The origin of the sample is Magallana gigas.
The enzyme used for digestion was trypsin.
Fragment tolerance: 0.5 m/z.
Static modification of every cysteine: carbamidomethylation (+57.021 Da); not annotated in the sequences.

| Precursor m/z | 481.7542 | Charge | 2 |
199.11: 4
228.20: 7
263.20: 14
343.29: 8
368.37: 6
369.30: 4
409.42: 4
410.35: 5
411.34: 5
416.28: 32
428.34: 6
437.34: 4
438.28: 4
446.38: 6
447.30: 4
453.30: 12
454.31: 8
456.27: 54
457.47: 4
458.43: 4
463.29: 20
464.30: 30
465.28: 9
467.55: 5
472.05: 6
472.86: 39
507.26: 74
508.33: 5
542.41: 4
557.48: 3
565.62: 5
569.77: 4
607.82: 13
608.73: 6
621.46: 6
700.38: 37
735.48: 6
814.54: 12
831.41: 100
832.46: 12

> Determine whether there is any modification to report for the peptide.
The answer is no.

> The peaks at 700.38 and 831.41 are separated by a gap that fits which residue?
Between the peaks lies a gap of 131.03, matching methionine (M), for which the residue mass is 131.04.

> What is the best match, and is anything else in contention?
{"NLDLPFML": "99%"}

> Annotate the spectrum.
m/z 263.20: y2
m/z 410.35: y3
m/z 507.26: y4
m/z 735.48: y6
m/z 228.20: b2
m/z 343.29: b3
m/z 456.27: b4
m/z 700.38: b6
m/z 831.41: b7
m/z 814.54: b7-17
m/z 428.34: a4
m/z 472.86: precursor-18(2+)
m/z 508.33: y4 isotope
m/z 832.46: b7 isotope

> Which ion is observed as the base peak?
That's b7 at m/z 831.41, in other words the first 7 residues (NLDLPFM), charge 1+.

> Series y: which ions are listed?
y2, y3, y4 and y6.

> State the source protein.
Radial spoke head protein 9 homolog (A0A8W8ICW5), residues 288 to 295 (not unique: other genes encoding it, 2).

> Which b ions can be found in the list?
b2, b3, b4, b6 and b7.